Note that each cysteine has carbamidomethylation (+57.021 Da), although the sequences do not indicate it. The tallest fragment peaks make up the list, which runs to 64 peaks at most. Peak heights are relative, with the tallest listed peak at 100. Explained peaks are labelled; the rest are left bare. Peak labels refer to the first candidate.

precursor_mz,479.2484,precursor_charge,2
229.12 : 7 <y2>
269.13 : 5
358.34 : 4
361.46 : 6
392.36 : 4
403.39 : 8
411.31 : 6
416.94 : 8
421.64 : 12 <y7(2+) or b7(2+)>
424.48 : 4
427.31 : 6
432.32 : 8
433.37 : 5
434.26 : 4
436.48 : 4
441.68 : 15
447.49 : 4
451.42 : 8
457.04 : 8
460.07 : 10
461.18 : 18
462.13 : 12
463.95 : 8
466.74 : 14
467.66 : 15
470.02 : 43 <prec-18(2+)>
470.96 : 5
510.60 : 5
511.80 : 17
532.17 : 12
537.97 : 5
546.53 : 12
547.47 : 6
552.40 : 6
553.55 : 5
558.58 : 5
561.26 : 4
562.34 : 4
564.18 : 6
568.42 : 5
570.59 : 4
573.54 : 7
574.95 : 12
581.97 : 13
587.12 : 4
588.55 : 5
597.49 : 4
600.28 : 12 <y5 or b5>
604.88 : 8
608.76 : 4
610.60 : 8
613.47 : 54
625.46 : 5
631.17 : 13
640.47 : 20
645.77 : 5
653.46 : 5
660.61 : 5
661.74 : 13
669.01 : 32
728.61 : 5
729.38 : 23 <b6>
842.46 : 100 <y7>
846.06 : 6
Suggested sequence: DNKEIELP
Est. probability: 0.95
Calculated monoisotopic mass: 956.4815 Da
Precursor error: +0.8 ppm
Cleavages seen: 2 of 7
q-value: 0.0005
From protein: Uncharacterized protein (NWMN_1497, A0A0H3K8F9)
Protein positions: 89-96
Taxon: Staphylococcus aureus
Order not shown by the fragments: N2-E6, L7-P8

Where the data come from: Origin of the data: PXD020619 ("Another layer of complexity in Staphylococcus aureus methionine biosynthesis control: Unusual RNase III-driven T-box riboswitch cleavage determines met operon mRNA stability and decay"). Origin (species): Staphylococcus aureus subsp. aureus str. Newman. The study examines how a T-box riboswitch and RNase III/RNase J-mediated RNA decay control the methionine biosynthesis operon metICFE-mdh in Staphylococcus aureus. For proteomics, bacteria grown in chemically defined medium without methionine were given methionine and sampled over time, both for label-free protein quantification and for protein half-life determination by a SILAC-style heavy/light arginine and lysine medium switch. Cleaved with trypsin. MS/MS fragmentation: CID. Expect fragment mass errors of up to 0.5 m/z.